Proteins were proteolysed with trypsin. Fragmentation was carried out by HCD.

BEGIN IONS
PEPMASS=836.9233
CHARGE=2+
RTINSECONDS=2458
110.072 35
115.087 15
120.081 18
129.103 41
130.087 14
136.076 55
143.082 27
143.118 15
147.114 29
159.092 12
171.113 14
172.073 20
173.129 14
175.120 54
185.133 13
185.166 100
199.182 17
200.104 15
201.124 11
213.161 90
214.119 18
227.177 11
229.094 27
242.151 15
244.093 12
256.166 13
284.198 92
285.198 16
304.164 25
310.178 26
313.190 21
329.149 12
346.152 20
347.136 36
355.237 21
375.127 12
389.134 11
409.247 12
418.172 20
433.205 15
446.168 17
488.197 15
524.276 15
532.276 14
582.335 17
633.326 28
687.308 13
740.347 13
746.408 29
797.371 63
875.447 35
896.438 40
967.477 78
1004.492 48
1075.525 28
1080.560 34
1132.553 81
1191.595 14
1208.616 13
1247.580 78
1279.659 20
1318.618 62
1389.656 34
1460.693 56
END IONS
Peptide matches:
1. GSAYAQIAIGTDDVYK via the M+1 peak [unlikely]
Matched peaks:
| m/z | ion |
|---|---|
| 147.114 | y1 +K |
| 310.178 | y2 +Y |
| 409.247 | y3 +V |
| 524.276 | y4 +D |
| 740.347 | y6 +TD |
| 797.371 | y7 +G |
| 129.103 | y1-18 |
| 130.087 | y1-17 |
| 136.076 | imm. Y |